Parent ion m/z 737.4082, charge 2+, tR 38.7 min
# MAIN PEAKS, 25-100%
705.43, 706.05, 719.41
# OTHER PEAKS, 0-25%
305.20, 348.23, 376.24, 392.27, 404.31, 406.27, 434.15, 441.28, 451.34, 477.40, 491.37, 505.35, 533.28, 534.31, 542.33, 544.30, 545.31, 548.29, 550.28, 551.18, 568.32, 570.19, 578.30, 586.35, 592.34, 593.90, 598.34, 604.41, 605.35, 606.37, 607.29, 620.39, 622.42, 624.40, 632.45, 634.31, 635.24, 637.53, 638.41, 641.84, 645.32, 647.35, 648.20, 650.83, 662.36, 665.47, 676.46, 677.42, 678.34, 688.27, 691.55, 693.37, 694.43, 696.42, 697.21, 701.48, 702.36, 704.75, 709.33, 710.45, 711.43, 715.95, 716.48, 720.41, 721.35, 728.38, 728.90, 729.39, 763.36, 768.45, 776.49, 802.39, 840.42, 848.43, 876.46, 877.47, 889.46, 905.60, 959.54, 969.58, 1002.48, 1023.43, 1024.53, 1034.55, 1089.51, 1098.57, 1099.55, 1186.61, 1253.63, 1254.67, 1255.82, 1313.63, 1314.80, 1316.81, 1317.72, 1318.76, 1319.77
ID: [TMTpro]-AEEEIM[Oxidation]K[TMTpro] [0.90]
Modifications: a TMTpro tag on the N-terminus, oxidation on M6 and a TMTpro tag on K7; Chemical formula: C51[13C]14H110N10[15N]4O21S; Monoisotopic mass: 1472.8042 Da; Error: -1.6 ppm; Intensity explained: 17%; Bonds covered: 6 of 6; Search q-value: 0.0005; Protein match: Insulin-like growth factor 2 mRNA-binding protein 3 (IGF2BP3, O00425); Residues: 339-345; Protein's organism: Homo sapiens; Neutral mass: 1472.802 Da; Residues whose order the peaks leave open: none
Matched peaks: 348.23 = a1 | 376.24 = b1 | 451.34 = y1 | 477.40 = a2 | 505.35 = b2 | 606.37 = a3 | 634.31 = b3 | 635.24 = b3+i | 693.37 = y3-H2O | 694.43 = y3-NH3 | 728.38 = precursor-H2O²⁺ | 763.36 = b4 | 876.46 = b5 | 877.47 = b5+i | 1023.43 = b6 | 1024.53 = b6+i

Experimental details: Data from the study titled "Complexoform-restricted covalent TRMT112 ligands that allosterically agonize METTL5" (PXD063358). The analysed material came from Homo sapiens. Sample details: strain: Ramos; material: cells; extract: streptavidin enrichment of probe-labelled proteins (protein-directed ABPP); method: TMT multiplex, MS3, Orbitrap; multiplexed conditions: DMSO or competitors FWG-1A, FWG-1B, FWG-2A, FWG-2B (50 µM, 3 h) followed by alkyne probes FWG-3A, FWG-3B, FWG-4A, FWG-4B (10 µM, 1 h); fraction: 03. The protein sample was treated with trypsin for digestion. Fragmentation technique: CID. The fragment scans are low resolution (about ±0.5 m/z).